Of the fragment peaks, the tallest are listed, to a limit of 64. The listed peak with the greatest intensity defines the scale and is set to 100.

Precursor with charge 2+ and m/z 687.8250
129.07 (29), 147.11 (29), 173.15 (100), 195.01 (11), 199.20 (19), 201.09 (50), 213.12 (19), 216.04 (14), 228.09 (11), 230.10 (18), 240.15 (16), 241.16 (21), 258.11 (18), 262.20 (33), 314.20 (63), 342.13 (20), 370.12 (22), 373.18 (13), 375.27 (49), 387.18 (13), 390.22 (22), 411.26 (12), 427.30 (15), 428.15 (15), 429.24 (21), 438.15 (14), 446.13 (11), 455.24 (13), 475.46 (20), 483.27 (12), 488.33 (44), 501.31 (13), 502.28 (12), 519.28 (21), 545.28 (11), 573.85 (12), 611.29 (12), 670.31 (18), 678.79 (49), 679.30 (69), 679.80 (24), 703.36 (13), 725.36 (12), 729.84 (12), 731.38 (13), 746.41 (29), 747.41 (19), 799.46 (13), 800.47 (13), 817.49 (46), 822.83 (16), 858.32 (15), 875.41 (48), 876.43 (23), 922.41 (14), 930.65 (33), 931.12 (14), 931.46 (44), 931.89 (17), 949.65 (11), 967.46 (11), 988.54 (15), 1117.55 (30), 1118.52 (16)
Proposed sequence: QEEIENIENEK [almost certain]
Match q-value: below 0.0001
From protein: Oxidoreductase domain protein (Nmar_0247, A9A315)
Location: 248-258
Protein's organism: Nitrosopumilus maritimus
Observed mass: 1373.635 Da
Stretches of unproven order: Q1-E2, N6-I7, N9-E10
Marked peaks:
ion	m/z
y1	147.11
y3	390.22
y4	519.28
y6	746.41
y7	875.41
y8	988.54
y9	1117.55
b2	258.11
b3	387.18
y1-H2O	129.07
y3-NH3	373.18
b2-H2O	240.15
b2-NH3	241.16
b3-NH3	370.12
b4-NH3	483.27
b5-H2O	611.29
b6-H2O	725.36
b8-H2O	967.46
a2	230.10
parent-H2O++	679.30
y7 13C	876.43
y9 13C	1118.52

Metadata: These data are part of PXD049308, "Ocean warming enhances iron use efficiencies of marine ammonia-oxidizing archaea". Taxon: Nitrosopumilus maritimus SCM1. Sample conditions: strain: SCM1; material: whole cells; medium: trace metal clean medium with 1 mM ammonia. Digested with trypsin. Acquisition was done on Orbitrap Fusion. Low-resolution MS/MS; allow 0.5 m/z on fragment masses.